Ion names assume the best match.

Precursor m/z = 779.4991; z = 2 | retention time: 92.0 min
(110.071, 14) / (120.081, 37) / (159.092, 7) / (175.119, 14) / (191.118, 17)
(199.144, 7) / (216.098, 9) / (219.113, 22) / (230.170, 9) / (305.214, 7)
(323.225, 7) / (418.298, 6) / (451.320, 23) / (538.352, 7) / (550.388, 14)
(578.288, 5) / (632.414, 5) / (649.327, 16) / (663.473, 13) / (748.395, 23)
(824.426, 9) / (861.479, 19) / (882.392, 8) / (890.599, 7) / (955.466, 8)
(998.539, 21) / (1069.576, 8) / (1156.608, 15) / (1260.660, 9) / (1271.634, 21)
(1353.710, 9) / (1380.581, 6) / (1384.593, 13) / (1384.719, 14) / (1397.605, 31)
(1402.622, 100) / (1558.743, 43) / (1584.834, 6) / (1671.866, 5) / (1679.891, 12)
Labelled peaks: 451.320 is y1, 550.388 is y2, 663.473 is y3, 890.599 is y5, 199.144 is b2, 305.214 is tag ion
Candidate: VVVEQLNLLVK(+304.21)
Est. probability: 90%
Molecular formula: C66[13C]7H129N15[15N]2O19 | Monoisotopic mass: 1556.9826 Da | Mass error: +0.7 ppm | Intensity explained: 11% | Protein: Mannose-6-phosphate isomerase (Mpi, Q68FX1) | Location: 208-218 | Species: Rattus norvegicus

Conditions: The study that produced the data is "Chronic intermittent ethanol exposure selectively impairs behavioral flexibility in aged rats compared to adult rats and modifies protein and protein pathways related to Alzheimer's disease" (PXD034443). The biological material was derived from Rattus norvegicus. Sample conditions: material: hippocampus; time: young adult (8 weeks old at start); tmt mix: ethanol gavage and water gavage rats; fraction: 8. Protease: trypsin. The spectra were recorded on Q Exactive HF.